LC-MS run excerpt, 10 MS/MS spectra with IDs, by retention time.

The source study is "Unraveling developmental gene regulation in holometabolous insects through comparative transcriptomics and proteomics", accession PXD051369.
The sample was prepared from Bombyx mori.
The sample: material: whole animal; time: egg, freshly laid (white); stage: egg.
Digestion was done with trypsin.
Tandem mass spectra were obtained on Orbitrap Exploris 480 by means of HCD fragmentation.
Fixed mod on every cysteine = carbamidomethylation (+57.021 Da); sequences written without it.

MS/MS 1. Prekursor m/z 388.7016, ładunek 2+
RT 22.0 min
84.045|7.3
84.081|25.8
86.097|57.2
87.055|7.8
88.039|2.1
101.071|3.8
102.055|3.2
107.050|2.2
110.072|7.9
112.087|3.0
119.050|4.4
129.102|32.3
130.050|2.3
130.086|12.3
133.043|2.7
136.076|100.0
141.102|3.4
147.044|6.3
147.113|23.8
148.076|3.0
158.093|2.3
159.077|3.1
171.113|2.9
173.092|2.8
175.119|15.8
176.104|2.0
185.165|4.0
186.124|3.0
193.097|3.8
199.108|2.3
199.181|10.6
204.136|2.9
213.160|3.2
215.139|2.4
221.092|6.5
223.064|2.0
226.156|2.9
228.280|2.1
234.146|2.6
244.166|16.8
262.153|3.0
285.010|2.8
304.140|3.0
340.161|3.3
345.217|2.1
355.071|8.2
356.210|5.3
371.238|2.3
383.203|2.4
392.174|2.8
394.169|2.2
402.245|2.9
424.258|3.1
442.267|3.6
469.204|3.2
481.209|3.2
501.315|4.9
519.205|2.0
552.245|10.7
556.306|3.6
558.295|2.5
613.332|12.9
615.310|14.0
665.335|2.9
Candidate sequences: {"YGNPTPK": 0.99}
Molecular formula: C35H53N9O11
Backbone bonds with an ion: 6 of 6
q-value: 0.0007
Neutral mass: 775.389 Da
Fragment matches: 147.11 (y1), 244.17 (y2), 345.22 (y3), 442.27 (y4), 556.31 (y5), 613.33 (y6), 221.09 (b2), 129.10 (y1-H2O), 130.09 (y1-NH3), 226.16 (y2-H2O), 424.26 (y4-H2O), 193.10 (a2), 84.08 (imm. K-NH3), 87.06 (imm. N), 136.08 (imm. Y)

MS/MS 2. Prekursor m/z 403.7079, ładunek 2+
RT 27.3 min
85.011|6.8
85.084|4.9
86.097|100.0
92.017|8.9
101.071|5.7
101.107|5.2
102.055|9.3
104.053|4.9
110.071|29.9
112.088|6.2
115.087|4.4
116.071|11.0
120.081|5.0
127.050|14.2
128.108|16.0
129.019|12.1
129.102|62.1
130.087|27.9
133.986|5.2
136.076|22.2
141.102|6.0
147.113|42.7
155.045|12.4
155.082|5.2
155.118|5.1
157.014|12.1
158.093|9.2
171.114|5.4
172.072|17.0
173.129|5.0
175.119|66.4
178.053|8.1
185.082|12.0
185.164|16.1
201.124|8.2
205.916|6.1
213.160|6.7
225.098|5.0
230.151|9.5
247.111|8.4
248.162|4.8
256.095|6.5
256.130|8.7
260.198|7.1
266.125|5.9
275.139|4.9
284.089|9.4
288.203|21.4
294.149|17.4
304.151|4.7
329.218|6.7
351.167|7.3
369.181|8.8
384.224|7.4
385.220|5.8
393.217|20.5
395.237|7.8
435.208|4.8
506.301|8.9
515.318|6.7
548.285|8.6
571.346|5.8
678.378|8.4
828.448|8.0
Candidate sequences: {"GNELVM(+15.99)K": 0.99}
Molecular formula: C33H59N9O12S
Backbone bonds with an ion: 5 of 6
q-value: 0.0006
Source protein: NECAP PHear domain-containing protein (A0A8R2LX44)
Neutral mass: 805.401 Da
Fragment matches: 147.11 (y1), 294.15 (y2), 393.22 (y3), 506.30 (y4), 172.07 (b2), 129.10 (y1-H2O), 130.09 (y1-NH3), 230.15 (y2-CH4SO), 329.22 (y3-CH4SO), 571.35 (y5-CH4SO), 155.05 (b2-NH3), 284.09 (b3-NH3), 86.10 (imm. L/I), 101.11 (imm. K), 102.06 (imm. E), 104.05 (imm. M)

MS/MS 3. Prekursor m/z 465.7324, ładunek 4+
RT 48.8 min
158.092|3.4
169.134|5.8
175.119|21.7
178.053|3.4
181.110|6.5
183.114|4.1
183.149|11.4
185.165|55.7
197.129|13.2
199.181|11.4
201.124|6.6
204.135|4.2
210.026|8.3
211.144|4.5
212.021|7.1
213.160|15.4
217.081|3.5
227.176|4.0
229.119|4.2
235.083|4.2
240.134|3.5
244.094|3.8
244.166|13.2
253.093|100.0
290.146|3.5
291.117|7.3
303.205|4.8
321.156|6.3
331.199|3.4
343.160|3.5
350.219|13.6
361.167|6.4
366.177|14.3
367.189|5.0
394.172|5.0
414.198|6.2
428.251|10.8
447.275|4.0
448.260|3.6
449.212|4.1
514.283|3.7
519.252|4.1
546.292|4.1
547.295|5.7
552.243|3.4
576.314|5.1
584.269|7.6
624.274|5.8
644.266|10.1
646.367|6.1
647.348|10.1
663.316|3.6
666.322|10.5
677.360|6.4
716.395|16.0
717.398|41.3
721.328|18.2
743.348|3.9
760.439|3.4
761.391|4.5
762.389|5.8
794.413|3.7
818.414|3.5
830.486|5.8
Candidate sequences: {"GERGDEVEVEIAESGKR": 0.90}
Molecular formula: C75H126N24O31
Backbone bonds with an ion: 7 of 16
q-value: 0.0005
Neutral mass: 1858.900 Da
Fragment matches: 175.12 (y1), 447.28 (y4), 576.31 (y5), 647.35 (y6), 760.44 (y7), 644.27 (b6), 743.35 (b7), 158.09 (y1-NH3)

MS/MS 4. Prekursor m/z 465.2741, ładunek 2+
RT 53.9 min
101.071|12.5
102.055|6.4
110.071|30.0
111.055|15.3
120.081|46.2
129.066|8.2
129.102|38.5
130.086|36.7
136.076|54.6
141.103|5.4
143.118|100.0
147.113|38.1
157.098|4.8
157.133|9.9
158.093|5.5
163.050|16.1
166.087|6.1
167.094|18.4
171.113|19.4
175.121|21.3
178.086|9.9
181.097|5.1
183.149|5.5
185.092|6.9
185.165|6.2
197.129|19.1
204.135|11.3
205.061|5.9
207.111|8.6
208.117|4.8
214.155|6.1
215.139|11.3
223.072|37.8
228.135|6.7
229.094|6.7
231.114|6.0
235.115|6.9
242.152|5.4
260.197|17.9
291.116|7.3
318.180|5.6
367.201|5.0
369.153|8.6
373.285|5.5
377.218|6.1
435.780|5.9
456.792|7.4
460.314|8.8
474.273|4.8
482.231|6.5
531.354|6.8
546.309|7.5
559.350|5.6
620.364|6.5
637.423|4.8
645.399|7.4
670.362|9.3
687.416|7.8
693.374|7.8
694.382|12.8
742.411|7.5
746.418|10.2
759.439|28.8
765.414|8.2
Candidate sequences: {"GINNASILK": 0.99}
Molecular formula: C40H72N12O13
Backbone bonds with an ion: 7 of 8
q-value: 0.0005
Source protein: Synaptobrevin homolog YKT6 (101736850, A0A8R2AP62)
Neutral mass: 928.534 Da
Fragment matches: 147.11 (y1), 260.20 (y2), 373.29 (y3), 460.31 (y4), 531.35 (y5), 645.40 (y6), 759.44 (y7), 171.11 (b2), 670.36 (b7), 129.10 (y1-H2O), 130.09 (y1-NH3), 742.41 (y7-NH3), 765.41 (b8-H2O), 143.12 (a2)

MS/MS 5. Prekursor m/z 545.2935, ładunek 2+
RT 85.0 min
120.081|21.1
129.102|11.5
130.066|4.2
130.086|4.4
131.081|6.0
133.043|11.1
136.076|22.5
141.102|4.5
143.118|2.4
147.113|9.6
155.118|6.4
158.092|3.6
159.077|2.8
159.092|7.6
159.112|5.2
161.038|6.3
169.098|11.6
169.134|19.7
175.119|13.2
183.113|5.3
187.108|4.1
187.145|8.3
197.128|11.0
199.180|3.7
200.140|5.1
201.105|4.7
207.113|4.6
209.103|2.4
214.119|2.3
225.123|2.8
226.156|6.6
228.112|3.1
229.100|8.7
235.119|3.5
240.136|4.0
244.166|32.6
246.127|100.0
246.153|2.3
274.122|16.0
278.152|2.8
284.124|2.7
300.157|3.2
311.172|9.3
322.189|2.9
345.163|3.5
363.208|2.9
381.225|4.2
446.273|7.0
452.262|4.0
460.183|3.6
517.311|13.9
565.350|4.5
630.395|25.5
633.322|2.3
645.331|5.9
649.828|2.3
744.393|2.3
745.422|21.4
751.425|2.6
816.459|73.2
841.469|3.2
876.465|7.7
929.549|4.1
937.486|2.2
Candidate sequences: {"CIADLASLAR": 0.90}
Molecular formula: C45H80N14O15S
Backbone bonds with an ion: 7 of 9
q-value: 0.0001
Source protein: ATP synthase subunit b (Q2F5T4)
Neutral mass: 1088.572 Da
Fragment matches: 175.12 (y1), 446.27 (y4), 517.31 (y5), 630.40 (y6), 745.42 (y7), 816.46 (y8), 929.55 (y9), 274.12 (b2), 345.16 (b3), 460.18 (b4), 158.09 (y1-NH3), 133.04 (a1), 246.13 (a2), 131.08 (internal-AS-CO), 159.08 (internal-AS), 300.16 (internal-IAD)

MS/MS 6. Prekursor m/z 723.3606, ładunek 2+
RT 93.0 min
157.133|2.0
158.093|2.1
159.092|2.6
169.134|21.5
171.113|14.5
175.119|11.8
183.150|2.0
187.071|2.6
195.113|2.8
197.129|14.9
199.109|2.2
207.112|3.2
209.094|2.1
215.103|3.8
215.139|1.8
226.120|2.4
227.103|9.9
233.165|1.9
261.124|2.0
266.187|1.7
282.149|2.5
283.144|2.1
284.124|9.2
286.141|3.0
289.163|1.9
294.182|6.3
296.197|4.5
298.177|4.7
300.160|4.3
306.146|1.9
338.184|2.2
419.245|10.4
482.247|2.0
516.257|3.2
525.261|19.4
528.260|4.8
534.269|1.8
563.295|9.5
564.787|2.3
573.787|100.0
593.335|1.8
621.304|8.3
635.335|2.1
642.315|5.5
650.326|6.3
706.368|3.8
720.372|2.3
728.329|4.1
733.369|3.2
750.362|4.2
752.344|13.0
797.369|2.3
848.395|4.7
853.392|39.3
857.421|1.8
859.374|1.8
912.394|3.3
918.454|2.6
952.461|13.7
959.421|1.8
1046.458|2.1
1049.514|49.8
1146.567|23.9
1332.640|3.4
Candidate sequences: {"LGEPPVTMSDMLR": 0.99}
Molecular formula: C61H104N16O20S2
Backbone bonds with an ion: 11 of 12
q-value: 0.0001
Source protein: Vacuolar protein sorting-associated protein 4 (VPS4, D0FH76)
Neutral mass: 1444.707 Da
Fragment matches: 175.12 (y1), 419.25 (y3), 534.27 (y4), 621.30 (y5), 752.34 (y6), 853.39 (y7), 952.46 (y8), 1049.51 (y9), 525.26 (y9^2), 1146.57 (y10), 573.79 (y10^2), 1332.64 (y12), 171.11 (b2), 300.16 (b3), 593.34 (b6), 158.09 (y1-NH3), 516.26 (y4-H2O), 564.79 (y10-H2O^2), 282.15 (b3-H2O), 169.13 (internal-PV-CO), 187.07 (internal-GE), 195.11 (internal-PP), 197.13 (internal-PV), 199.11 (internal-EP-CO), 209.09 (internal-EP-H2O), 227.10 (internal-EP), 284.12 (internal-GEP), 294.18 (internal-PPV), 298.18 (internal-PVT)

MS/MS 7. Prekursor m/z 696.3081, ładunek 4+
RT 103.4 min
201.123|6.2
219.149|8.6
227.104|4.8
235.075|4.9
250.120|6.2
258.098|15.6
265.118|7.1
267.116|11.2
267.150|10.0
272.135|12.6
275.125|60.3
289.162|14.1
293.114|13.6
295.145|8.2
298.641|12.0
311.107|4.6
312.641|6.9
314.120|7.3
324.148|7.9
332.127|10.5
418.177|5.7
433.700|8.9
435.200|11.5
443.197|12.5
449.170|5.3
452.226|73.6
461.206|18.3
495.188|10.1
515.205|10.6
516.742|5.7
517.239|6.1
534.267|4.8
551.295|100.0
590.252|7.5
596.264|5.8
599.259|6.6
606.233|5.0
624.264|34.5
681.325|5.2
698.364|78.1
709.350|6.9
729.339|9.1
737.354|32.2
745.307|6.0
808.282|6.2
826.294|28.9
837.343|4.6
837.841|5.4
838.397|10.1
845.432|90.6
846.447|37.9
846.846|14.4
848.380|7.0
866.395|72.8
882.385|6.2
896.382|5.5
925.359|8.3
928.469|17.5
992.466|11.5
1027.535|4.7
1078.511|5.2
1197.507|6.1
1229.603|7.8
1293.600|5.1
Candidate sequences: {"HHWYLEPSM(+15.99)YESDVM(+15.99)FFVYNR": 0.99}
Molecular formula: C129H172N30O36S2
Backbone bonds with an ion: 14 of 20
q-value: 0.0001
Neutral mass: 2781.203 Da
Fragment matches: 289.16 (y2), 452.23 (y3), 551.30 (y4), 698.36 (y5), 845.43 (y6), 992.47 (y7), 1293.60 (y10), 882.39 (y20^3), 275.13 (b2), 461.21 (b3), 624.26 (b4), 312.64 (b4^2), 737.35 (b5), 866.40 (b6), 433.70 (b6^2), 1197.51 (b9), 599.26 (b9^2), 745.31 (b11^2), 272.14 (y2-NH3), 435.20 (y3-NH3), 534.27 (y4-NH3), 928.47 (y7-CH4SO), 1027.54 (y8-CH4SO), 1229.60 (y10-CH4SO), 443.20 (b3-H2O), 848.38 (b6-H2O), 516.74 (b8-H2O^2), 590.25 (b9-H2O^2), 837.34 (b13-H2O^2), 838.40 (a6), 227.10 (internal-EP), 235.08 (internal-SM(+15.99)), 265.12 (internal-YE-CO), 267.15 (internal-FF-CO), 293.11 (internal-YE), 295.15 (internal-FF), 311.11 (internal-M(+15.99)Y), 324.15 (internal-HW), 332.13 (internal-PSM(+15.99)), 449.17 (internal-SDVM(+15.99)), 495.19 (internal-PSM(+15.99)Y), 517.24 (b8-H2O^2 isotope), 837.84 (b13-H2O^2 isotope)

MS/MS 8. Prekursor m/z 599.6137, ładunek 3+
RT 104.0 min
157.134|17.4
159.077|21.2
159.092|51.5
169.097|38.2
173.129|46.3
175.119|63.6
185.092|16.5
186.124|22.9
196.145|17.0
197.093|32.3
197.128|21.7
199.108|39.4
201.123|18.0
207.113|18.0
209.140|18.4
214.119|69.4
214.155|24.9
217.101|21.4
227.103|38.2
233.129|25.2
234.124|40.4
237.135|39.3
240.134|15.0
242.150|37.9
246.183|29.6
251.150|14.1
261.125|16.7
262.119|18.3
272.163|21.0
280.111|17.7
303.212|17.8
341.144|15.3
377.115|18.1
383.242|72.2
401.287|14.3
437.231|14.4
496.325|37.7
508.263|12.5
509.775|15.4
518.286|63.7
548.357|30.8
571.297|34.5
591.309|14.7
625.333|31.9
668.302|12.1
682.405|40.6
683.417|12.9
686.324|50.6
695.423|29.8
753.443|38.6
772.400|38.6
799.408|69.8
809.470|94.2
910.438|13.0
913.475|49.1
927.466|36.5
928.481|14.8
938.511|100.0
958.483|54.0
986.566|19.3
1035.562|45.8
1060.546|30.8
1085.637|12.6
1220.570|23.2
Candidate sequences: {"VNFSECFCAWIHVK": 0.99}
Molecular formula: C82H117N21O21S2
Backbone bonds with an ion: 9 of 13
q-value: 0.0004
Source protein: V-type proton ATPase subunit C (692828, Q2F673)
Neutral mass: 1795.819 Da
Fragment matches: 246.18 (y2), 383.24 (y3), 496.33 (y4), 682.41 (y5), 753.44 (y6), 913.48 (y7), 1060.55 (y8), 1220.57 (y9), 214.12 (b2), 197.09 (b2-NH3), 186.12 (a2), 377.12 (internal-SEC), 437.23 (internal-WIH), 159.09 (imm. W)
Probable co-eluting peptide: YPENFFLLR (2+, m/z 599.82): 175.12 (y1), 261.13 (b2), 401.29 (y3), 548.36 (y4), 695.42 (y5), 809.47 (y6), 938.51 (y7), 1035.56 (y8)

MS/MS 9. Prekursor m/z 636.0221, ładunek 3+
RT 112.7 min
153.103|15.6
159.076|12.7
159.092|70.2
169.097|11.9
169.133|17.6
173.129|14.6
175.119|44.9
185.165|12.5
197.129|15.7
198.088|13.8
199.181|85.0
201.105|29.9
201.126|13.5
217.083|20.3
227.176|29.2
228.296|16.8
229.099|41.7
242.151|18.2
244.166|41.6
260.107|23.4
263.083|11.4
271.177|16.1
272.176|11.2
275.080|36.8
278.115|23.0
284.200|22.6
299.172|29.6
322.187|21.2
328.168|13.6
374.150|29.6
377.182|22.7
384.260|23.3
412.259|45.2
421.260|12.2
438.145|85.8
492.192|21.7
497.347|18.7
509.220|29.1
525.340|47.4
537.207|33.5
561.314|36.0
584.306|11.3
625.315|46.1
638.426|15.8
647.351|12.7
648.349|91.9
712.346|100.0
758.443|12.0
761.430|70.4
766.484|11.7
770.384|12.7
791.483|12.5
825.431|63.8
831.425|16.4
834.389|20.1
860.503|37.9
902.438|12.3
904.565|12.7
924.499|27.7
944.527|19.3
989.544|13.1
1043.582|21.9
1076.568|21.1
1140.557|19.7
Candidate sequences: {"ILGAGLLQSEVLSGM(+15.99)VFR": 0.99}
Molecular formula: C85H144N22O25S
Backbone bonds with an ion: 13 of 17
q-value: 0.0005
Source protein: T-complex protein 1 subunit theta (791084, A1YM11)
Neutral mass: 1905.044 Da
Fragment matches: 175.12 (y1), 322.19 (y2), 421.26 (y3), 625.32 (y5), 712.35 (y6), 825.43 (y7), 924.50 (y8), 227.18 (b2), 284.20 (b3), 412.26 (b5), 525.34 (b6), 638.43 (b7), 766.48 (b8), 561.31 (y5-CH4SO), 648.35 (y6-CH4SO), 761.43 (y7-CH4SO), 860.50 (y8-CH4SO), 989.54 (y9-CH4SO), 199.18 (a2), 384.26 (a5), 497.35 (a6), 242.15 (internal-LGA), 299.17 (internal-LGAG)

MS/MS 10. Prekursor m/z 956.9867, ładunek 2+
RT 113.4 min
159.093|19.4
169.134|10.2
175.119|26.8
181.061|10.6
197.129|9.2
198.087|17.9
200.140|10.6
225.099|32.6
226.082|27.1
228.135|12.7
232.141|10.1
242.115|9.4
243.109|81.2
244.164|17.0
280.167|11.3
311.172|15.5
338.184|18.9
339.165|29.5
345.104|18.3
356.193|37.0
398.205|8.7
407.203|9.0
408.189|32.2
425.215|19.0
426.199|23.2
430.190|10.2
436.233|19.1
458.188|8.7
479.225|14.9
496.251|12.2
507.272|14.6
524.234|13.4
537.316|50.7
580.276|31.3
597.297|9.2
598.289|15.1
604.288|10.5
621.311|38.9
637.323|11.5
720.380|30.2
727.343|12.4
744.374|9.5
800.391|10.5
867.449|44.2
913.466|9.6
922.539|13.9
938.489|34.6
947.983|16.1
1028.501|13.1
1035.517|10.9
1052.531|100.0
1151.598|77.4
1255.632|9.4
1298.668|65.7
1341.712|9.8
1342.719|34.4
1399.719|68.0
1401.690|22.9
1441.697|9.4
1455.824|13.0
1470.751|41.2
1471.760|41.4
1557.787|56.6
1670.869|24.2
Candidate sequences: {"QNLSATFVNAFVNAGFGR": 0.99}
Molecular formula: C86H129N25O25
Backbone bonds with an ion: 15 of 17
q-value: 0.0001
Source protein: 26S proteasome non-ATPase regulatory subunit 2 (A0A8R1WNQ0)
Neutral mass: 1911.959 Da
Fragment matches: 175.12 (y1), 232.14 (y2), 436.23 (y4), 507.27 (y5), 621.31 (y6), 720.38 (y7), 867.45 (y8), 938.49 (y9), 1052.53 (y10), 1151.60 (y11), 1298.67 (y12), 1399.72 (y13), 1470.75 (y14), 1557.79 (y15), 1670.87 (y16), 243.11 (b2), 356.19 (b3), 604.29 (y6-NH3), 225.10 (b2-H2O), 226.08 (b2-NH3), 338.18 (b3-H2O), 339.17 (b3-NH3), 425.22 (b4-H2O), 426.20 (b4-NH3), 496.25 (b5-H2O), 597.30 (b6-H2O), 598.29 (b6-NH3), 744.37 (b7-H2O), 947.98 (precursor-H2O^2), 200.14 (internal-NL-CO), 228.14 (internal-NL), 1471.76 (y14 isotope)